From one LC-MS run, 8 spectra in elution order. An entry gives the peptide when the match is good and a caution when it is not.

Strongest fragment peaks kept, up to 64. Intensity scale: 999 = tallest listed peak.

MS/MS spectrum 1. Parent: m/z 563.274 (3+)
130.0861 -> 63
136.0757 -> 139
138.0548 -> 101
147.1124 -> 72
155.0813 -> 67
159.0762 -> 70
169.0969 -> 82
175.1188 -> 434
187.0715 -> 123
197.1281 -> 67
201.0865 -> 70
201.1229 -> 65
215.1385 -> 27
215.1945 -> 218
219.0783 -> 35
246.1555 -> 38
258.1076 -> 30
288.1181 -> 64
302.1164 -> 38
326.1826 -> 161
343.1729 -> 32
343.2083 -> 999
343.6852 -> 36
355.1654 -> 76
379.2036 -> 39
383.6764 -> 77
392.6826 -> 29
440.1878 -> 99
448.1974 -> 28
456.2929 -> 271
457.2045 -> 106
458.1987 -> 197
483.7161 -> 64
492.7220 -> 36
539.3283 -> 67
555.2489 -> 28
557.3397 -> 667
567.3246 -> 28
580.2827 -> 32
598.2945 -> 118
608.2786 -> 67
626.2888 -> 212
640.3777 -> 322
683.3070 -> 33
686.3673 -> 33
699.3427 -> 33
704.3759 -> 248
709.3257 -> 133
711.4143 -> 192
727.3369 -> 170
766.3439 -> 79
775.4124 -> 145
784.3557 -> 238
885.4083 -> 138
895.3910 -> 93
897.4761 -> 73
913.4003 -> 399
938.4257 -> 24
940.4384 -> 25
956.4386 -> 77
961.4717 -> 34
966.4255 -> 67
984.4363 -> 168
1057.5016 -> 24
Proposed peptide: EGRN(+0.98)PATGEAM(+15.99)TIPAR
Probability: 0.99
Peak identities:
| m/z | ion |
|---|---|
| 343.21 | y3+ |
| 557.34 | y5+ |
| 175.12 | y1+ |
| 913.40 | b9+ |
| 640.38 | y6-CH4SO+ |
| 456.29 | y4+ |
| 704.38 | y6+ |
| 784.36 | b8+ |
| 626.29 | b6+ |
| 458.20 | b4+ |
| 711.41 | y7-CH4SO+ |
| 727.34 | b7+ |
| 984.44 | b10+ |
| 326.18 | y3-NH3+ |
| 775.41 | y7+ |
| 885.41 | a9+ |
| 709.33 | b7-H2O+ |
| 187.07 | b2+ |
| 598.29 | a6+ |
| 457.20 | b9++ |
| 440.19 | b4-H2O+ |
| 895.39 | b9-H2O+ |
| 169.10 | internal-PA |
| 766.34 | b8-H2O+ |
| 956.44 | a10+ |
| 383.68 | b8-H2O++ |
| 355.17 | b7-H2O++ |
| 897.48 | y9-CH4SO+ |
| 159.08 | a2+ |
| 201.09 | internal-EA |
| 608.28 | b6-H2O+ |
| 539.33 | y5-H2O+ |
| 197.13 | internal-TI-H2O |
| 966.43 | b10-H2O+ |
| 288.12 | internal-TGE |
| 483.72 | b10-H2O++ |
| 379.20 | y7-H2O++ |
| 246.16 | y2+ |
| 492.72 | b10++ |
| 343.69 | y6-H2O++ |
| 219.08 | internal-AM(+15.99) |
| 961.47 | y9+ |
| 686.37 | y6-H2O+ |
| 699.34 | a7+ |
| 343.17 | b3+ |
| 258.11 | internal-GEA |
| 392.68 | b8++ |
| 555.25 | b5+ |
| 448.20 | b9-H2O++ |
| 215.14 | internal-TI |

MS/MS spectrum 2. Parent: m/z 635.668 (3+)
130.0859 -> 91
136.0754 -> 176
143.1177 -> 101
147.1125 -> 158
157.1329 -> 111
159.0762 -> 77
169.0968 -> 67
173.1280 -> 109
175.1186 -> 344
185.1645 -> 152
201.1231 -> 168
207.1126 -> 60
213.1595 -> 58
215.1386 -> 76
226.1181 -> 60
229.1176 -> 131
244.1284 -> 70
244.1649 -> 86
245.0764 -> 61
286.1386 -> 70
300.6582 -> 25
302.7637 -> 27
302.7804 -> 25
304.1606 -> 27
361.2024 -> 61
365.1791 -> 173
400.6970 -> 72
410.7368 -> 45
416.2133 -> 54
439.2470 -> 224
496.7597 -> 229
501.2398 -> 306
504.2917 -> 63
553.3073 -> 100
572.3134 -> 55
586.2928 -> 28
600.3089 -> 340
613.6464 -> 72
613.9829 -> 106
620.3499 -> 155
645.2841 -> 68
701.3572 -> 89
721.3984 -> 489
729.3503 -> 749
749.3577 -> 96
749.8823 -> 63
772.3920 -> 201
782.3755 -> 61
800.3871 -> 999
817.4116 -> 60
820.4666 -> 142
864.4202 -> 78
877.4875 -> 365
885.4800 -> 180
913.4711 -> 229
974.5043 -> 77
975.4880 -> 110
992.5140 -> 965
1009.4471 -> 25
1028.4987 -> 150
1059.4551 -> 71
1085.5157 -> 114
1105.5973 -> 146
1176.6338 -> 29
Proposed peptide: no confident match

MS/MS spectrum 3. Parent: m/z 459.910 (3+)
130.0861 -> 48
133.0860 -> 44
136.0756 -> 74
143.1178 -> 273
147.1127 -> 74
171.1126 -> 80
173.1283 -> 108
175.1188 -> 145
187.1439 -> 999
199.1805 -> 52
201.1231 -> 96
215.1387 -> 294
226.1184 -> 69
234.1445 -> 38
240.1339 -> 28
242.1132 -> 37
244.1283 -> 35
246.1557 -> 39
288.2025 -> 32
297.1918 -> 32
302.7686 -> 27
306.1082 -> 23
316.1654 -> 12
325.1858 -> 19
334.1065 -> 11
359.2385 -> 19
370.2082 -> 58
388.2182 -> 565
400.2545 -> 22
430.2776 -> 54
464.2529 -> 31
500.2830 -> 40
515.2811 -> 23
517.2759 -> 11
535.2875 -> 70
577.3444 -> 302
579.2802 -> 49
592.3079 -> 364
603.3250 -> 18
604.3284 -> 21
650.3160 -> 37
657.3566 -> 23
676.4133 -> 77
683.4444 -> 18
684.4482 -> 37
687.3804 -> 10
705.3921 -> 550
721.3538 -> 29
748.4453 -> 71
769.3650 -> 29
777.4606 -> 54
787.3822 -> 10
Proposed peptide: GLVGSIEAADAM(+15.99)VK as its M+1 isotope
Probability: 0.80
Peak identities:
| m/z | ion |
|---|---|
| 143.12 | a2+ |
| 171.11 | b2+ |
| 147.11 | y1+ |
| 579.28 | y5+ |
| 130.09 | y1-NH3+ |
| 650.32 | y6+ |
| 464.25 | y4+ |
| 721.35 | y7+ |
| 515.28 | y5-CH4SO+ |
| 657.36 | y7-CH4SO+ |
| 400.25 | y4-CH4SO+ |

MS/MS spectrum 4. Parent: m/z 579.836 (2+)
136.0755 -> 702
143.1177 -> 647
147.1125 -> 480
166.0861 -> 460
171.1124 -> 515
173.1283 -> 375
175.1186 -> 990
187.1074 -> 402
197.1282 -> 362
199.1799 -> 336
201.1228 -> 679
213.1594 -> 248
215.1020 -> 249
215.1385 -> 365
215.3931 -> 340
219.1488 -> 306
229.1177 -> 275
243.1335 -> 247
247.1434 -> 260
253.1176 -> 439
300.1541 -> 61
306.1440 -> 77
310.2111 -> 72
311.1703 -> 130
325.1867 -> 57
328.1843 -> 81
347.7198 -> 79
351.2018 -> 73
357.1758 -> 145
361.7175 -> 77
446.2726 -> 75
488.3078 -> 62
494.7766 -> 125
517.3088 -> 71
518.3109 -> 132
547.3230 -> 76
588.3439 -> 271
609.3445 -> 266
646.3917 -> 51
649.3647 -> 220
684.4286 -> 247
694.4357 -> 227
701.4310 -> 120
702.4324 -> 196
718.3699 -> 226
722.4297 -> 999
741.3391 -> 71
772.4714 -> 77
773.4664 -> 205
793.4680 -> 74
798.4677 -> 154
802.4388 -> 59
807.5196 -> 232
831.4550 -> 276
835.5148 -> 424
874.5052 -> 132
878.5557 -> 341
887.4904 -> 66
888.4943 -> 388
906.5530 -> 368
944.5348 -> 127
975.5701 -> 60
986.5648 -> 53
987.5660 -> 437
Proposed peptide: AVVDALATLGAR as its M+2 isotope
Probability: 0.90
Peak identities:
| m/z | ion |
|---|---|
| 175.12 | y1+ |
| 143.12 | a2+ |
| 171.11 | b2+ |
| 987.57 | y10+ 13C |
| 888.49 | y9+ 13C |
| 588.34 | y6+ |
| 702.43 | y7+ 13C |
| 518.31 | y5+ 13C |
| 701.43 | y7+ |
| 772.47 | y8+ |
| 517.31 | y5+ |
| 887.49 | y9+ |
| 986.56 | y10+ |

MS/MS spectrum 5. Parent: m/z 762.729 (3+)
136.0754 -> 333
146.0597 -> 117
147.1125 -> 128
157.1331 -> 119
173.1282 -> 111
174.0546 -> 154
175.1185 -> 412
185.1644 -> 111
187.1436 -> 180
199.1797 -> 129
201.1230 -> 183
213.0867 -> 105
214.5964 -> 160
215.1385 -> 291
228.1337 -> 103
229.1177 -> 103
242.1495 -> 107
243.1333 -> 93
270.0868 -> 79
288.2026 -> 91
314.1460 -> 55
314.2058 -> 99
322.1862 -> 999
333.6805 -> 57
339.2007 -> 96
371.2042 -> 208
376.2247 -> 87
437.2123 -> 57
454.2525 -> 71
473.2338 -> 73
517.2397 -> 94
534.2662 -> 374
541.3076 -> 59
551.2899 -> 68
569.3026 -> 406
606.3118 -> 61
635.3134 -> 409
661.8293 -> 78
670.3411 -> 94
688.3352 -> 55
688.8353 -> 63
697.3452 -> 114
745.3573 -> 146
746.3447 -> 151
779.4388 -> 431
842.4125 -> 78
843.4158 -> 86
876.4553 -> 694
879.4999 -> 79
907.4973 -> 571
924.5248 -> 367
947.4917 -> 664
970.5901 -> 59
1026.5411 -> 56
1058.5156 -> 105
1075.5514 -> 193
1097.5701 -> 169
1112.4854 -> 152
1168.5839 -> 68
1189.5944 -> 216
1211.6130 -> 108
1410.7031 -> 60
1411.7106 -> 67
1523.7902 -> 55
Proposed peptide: VDRPTPLQW(+3.99)NQAIQTPDFR
Probability: 0.90
Peak identities:
| m/z | ion |
|---|---|
| 322.19 | y2+ |
| 876.46 | y7+ |
| 947.49 | y8+ |
| 907.50 | b8+ |
| 779.44 | b7+ |
| 175.12 | y1+ |
| 635.31 | y5+ |
| 569.30 | b5+ |
| 534.27 | y4+ |
| 1189.59 | y10+ |
| 371.20 | b3+ |
| 1075.55 | y9+ |
| 1097.57 | b9+ |
| 746.34 | y6-NH3+ |
| 745.36 | y6-H2O+ |
| 697.35 | b12-NH3++ |
| 1211.61 | b10+ |
| 242.15 | internal-LQ |
| 1058.52 | y9-NH3+ |
| 213.09 | internal-PD |
| 339.20 | internal-PLQ |
| 670.34 | b11++ |
| 517.24 | y4-NH3+ |
| 879.50 | a8+ |
| 661.83 | b11-NH3++ |
| 454.25 | b8++ |
| 551.29 | b5-H2O+ |
| 1411.71 | b12+ 13C |
| 606.31 | b10++ |
| 1410.70 | b12+ |
| 541.31 | a5+ |
| 333.68 | b6++ |
| 437.21 | y3+ |
| 314.15 | internal-NQA |
| 1523.79 | b13+ |

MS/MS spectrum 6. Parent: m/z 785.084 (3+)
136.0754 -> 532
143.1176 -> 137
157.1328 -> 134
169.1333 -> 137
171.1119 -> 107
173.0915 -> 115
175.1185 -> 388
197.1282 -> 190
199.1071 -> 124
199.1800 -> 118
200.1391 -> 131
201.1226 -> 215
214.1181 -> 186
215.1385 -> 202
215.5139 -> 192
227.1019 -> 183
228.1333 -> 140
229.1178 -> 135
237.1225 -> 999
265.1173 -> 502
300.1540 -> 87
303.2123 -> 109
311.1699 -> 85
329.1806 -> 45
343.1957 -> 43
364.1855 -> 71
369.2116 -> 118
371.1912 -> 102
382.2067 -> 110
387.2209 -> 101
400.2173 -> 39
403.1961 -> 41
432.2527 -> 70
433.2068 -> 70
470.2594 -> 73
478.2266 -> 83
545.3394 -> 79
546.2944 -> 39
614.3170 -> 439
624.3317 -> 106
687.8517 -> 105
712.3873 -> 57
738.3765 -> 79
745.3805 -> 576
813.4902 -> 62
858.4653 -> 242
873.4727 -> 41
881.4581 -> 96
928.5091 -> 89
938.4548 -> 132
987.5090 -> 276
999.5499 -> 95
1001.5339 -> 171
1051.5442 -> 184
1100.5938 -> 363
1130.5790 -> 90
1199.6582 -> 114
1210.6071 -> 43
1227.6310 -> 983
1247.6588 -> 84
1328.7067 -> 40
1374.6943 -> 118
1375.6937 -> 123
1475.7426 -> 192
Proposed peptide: TYVNITALTFPEGAEAEIEKR as its M+1 isotope
Probability: 0.90
Peak identities:
| m/z | ion |
|---|---|
| 237.12 | a2+ |
| 745.38 | b7-H2O+ |
| 136.08 | immonium Y |
| 265.12 | b2+ |
| 175.12 | y1+ |
| 858.47 | b8-H2O+ |
| 1375.69 | y12+ |
| 303.21 | y2+ |
| 387.22 | internal-TALT |
| 881.46 | y16++ |
| 478.23 | b4+ |
| 545.34 | y4+ |
| 364.19 | b3+ |
| 432.25 | y3+ |
| 329.18 | y5-NH3++ |
| 1210.61 | y11-H2O+ |
| 400.22 | internal-NITA |

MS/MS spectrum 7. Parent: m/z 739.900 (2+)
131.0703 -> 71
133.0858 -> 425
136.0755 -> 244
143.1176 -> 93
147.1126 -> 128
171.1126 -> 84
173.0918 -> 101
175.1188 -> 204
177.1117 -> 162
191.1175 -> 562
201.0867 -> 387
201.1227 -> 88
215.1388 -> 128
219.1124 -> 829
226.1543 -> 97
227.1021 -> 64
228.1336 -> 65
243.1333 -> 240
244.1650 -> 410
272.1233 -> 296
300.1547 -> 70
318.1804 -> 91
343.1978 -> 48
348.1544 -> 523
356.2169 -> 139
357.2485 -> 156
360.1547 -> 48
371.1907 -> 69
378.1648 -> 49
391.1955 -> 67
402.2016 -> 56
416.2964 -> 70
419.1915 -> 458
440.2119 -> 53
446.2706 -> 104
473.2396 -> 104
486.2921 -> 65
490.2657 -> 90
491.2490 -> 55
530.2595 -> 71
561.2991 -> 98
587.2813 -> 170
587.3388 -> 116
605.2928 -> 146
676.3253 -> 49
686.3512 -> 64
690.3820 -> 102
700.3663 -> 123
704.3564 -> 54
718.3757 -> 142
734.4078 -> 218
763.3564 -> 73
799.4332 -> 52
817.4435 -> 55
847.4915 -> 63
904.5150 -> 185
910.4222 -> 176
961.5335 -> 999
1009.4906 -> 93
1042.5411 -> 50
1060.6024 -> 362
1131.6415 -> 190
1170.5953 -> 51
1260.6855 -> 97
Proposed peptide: LELLVFSDDATVR as its M+1 isotope
Probability: 0.90
Peak identities:
| m/z | ion |
|---|---|
| 243.13 | b2+ |
| 175.12 | y1+ |
| 910.42 | y8+ |
| 356.22 | b3+ |
| 215.14 | a2+ |
| 446.27 | y4+ |
| 561.30 | y5+ |
| 1009.49 | y9+ |
| 763.36 | y7+ |
| 676.33 | y6+ |

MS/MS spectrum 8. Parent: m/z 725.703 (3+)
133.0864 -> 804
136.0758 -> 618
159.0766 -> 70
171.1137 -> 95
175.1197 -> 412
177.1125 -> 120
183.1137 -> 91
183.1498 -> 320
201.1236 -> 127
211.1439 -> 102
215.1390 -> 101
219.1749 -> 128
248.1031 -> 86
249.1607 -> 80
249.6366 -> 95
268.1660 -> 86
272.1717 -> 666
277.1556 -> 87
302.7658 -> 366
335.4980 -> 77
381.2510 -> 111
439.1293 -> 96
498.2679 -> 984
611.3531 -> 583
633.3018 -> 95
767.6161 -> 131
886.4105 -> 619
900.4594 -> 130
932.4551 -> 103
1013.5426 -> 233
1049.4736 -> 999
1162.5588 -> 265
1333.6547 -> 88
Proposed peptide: SAGW(+3.99)NIPIGLLYC(+57.02)DLPEPR
Probability: 0.85
Peak identities:
| m/z | ion |
|---|---|
| 1049.47 | y8+ |
| 498.27 | y4+ |
| 272.17 | y2+ |
| 886.41 | y7+ |
| 136.08 | immonium Y |
| 611.35 | y5+ |
| 175.12 | y1+ |
| 183.15 | internal-IP-CO |
| 1162.56 | y9+ |
| 1013.54 | b10+ |
| 900.46 | b9+ |
| 381.25 | internal-IPIG |
| 211.14 | internal-IP |
| 439.13 | internal-YC(+57.02)D |
| 171.11 | internal-IG |
| 633.30 | b6+ |
| 249.64 | y4++ |
| 277.16 | internal-LY |
| 248.10 | internal-GW(+3.99) |
| 268.17 | internal-PIG |
| 249.16 | internal-LY-CO |
| 159.08 | b2+ |

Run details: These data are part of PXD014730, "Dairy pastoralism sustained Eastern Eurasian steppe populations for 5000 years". Sample conditions: organism: Homo sapiens (ancient); material: dental calculus; extract: demineralized, SP3 protein extraction. Proteolysis was carried out with trypsin. Acquisition was done on Q Exactive.